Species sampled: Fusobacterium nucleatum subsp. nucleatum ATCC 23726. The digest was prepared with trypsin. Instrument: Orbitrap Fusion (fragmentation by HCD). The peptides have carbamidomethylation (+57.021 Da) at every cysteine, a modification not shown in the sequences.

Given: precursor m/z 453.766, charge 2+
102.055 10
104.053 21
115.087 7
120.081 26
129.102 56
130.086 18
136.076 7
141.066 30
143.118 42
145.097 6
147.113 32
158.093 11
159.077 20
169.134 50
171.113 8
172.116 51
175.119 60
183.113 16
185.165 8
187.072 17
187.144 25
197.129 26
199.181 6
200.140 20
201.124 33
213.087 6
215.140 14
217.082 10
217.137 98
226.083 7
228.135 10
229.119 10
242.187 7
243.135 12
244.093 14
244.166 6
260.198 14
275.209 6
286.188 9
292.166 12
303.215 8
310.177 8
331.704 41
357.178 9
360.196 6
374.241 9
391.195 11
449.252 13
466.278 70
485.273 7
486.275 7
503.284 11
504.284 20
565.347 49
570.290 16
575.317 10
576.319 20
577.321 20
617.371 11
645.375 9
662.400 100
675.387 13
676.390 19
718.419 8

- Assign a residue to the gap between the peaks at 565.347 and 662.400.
  The gap comes to 97.053. The residue that fits is proline (P), residue mass 97.053.

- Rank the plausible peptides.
  MLPVYKR
Probability correct: 0.99

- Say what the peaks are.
  104.053 is immonium M; 136.076 is immonium Y; 158.093 is y1-NH3; 175.119 is y1; 217.137 is a2; 286.188 is y2-NH3; 303.215 is y2; 331.704 is y5 2+; 449.252 is y3-NH3; 466.278 is y3; 565.347 is y4; 645.375 is y5-NH3; 662.400 is y5

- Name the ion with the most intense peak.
  m/z 662.400 is labelled y5, which refers to the last 5 residues (PVYKR), charge 1+.

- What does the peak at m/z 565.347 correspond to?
  The peak at m/z 565.347 is assigned to y4, which represents the last 4 residues (VYKR), charge 1+.

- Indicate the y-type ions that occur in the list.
  y1, y2, y3, y4 and y5.

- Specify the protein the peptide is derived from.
  Uncharacterized protein (HMPREF0397_1602, D5REG7), residues 104 to 110.